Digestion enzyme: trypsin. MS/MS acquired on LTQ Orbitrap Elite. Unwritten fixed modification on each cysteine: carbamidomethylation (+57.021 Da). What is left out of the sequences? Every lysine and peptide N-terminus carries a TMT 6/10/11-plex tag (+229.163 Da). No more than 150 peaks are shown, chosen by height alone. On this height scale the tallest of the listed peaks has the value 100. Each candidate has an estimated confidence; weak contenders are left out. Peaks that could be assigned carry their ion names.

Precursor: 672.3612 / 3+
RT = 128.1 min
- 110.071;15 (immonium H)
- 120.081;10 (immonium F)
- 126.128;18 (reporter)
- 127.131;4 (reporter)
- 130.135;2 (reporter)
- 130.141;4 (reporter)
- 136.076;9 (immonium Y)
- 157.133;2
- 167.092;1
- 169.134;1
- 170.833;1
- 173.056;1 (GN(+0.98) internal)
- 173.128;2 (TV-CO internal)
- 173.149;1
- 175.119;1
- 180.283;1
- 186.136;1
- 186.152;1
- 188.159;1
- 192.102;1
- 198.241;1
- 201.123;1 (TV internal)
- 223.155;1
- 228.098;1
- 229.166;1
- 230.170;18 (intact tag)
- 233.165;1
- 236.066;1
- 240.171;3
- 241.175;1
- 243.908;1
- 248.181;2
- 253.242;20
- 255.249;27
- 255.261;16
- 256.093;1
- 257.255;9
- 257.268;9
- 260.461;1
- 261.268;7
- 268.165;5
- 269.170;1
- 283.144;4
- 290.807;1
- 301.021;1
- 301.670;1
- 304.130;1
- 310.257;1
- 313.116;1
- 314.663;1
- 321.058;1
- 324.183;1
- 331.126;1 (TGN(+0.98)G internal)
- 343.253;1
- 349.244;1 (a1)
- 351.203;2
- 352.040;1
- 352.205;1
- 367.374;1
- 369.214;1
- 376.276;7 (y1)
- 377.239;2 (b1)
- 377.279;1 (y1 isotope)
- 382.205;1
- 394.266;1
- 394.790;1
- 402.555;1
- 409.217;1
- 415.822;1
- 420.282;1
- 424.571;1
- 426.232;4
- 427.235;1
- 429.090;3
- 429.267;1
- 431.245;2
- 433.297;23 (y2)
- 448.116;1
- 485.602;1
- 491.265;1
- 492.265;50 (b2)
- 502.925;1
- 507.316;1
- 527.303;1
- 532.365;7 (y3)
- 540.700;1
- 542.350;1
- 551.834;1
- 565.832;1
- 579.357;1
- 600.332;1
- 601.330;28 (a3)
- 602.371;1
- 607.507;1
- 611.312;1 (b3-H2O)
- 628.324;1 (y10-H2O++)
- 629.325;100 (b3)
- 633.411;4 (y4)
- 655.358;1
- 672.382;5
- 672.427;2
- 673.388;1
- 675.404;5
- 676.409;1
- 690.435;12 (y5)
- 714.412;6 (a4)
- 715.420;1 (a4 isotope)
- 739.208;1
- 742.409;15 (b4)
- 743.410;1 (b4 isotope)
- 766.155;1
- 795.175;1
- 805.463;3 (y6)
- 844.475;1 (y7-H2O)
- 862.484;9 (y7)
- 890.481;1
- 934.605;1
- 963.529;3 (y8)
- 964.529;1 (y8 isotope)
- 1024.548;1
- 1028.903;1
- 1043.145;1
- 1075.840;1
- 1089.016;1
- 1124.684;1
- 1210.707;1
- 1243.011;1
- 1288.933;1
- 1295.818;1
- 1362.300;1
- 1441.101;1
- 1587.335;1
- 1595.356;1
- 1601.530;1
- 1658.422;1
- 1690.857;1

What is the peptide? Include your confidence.
FDHIFYTGN(+0.98)GTVGK, probability 99%

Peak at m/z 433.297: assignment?
The annotation at m/z 433.297 is y2, which stands for the last 2 residues (GK), charge 1+.

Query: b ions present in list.
b1, b2, b3 and b4.